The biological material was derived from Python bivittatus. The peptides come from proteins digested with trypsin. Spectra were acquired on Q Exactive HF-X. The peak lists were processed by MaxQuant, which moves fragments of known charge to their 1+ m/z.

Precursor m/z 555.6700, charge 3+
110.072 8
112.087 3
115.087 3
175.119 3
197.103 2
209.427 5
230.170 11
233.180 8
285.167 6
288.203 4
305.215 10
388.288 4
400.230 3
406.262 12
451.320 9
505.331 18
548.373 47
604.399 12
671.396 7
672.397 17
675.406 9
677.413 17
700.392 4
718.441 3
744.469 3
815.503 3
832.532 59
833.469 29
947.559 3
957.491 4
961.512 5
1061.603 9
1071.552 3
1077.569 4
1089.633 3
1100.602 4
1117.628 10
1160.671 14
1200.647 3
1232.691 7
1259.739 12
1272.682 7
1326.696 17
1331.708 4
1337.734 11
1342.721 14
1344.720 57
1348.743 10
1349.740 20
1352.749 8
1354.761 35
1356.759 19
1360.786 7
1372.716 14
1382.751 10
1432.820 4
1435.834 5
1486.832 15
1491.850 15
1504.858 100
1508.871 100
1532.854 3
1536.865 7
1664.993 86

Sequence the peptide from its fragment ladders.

The precursor appears at m/z 555.6700 with charge 3+; its neutral mass is 1663.988 Da.

y series read C-terminus first; origin at water plus a proton (19.018):
y1 451.320: +432.302 = K(+304.21)
y2 548.373: +97.053 = P
y? 832.532: +284.159 = a gap (could be Q + R, in either order)
y? 947.559: +115.027 = D
y? 1061.603: +114.044 = N
y? 1160.671: +99.068 = V
y? 1259.739: +99.068 = V
Gap between the last y ion and the whole peptide (MH+): 405.26 = T with the terminal +304.21

b ladder as read from the N-terminus, with a proton (1.007) as the base:
b1 406.262: +405.255 = T with the terminal +304.21
b2 505.331: +99.069 = V
b3 604.399: +99.068 = V
b4 718.441: +114.042 = N
b5 833.469: +115.028 = D
b? 1117.628: +284.159 = a gap (could be Q + R, in either order)
From the final b ion to the full peptide (MH+, water subtracted): 529.36 = a gap (could be K(+304.21) + P, in either order)

Sequence with mass gaps: (+304.21)-TVVND[284.159]PK(+304.21).

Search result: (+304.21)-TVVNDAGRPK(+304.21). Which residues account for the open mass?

284.159: AGR, 284.160 by calculation
Peptide mass: 1663.987 Da (calculated).

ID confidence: secure, 99%
Fragment ions: 1664.99 (precursor); 832.53 (y5); 548.37 (y2); 833.47 (b5); 505.33 (b2); 1160.67 (y8); 406.26 (b1); 1259.74 (y9); 604.40 (b3); 305.22 (cleaved tag); 1117.63 (b8); 1061.60 (y7); 451.32 (y1); 285.17 (int. AGR); 1100.60 (b8-NH3); 718.44 (b4); 947.56 (y6); 1089.63 (a8); 744.47 (y4-NH3); 112.09 (imm(R-NH3)); 815.50 (y5-NH3)